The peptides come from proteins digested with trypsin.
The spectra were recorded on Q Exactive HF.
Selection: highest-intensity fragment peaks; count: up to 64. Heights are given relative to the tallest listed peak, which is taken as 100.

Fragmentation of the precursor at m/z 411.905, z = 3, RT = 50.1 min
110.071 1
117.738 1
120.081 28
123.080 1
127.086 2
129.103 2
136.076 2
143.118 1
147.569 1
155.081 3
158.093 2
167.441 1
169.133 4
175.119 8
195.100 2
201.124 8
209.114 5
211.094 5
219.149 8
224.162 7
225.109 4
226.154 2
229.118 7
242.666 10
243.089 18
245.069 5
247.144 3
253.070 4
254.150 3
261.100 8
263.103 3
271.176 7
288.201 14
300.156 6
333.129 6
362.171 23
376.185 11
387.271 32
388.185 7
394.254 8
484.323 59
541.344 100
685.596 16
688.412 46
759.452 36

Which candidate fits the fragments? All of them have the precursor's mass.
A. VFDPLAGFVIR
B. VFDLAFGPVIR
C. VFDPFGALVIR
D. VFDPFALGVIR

B
Looking at matched b and y ions, we get 5 for A, 11 for B, 5 for C and 5 for D.

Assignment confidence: 99%
Explained peaks: 120.081 imm. F; 127.086 internal GP-CO; 155.081 internal GP; 158.093 y1-NH3; 175.119 y1; 201.124 internal DL-CO; 219.149 a2; 229.118 internal DL; 242.666 y4²⁺; 247.144 b2; 254.150 internal GPV; 263.103 internal FD; 271.176 y5²⁺; 288.201 y2; 300.156 internal DLA; 362.171 b3; 376.185 internal FDL; 387.271 y3; 484.323 y4; 541.344 y5; 688.412 y6; 759.452 y7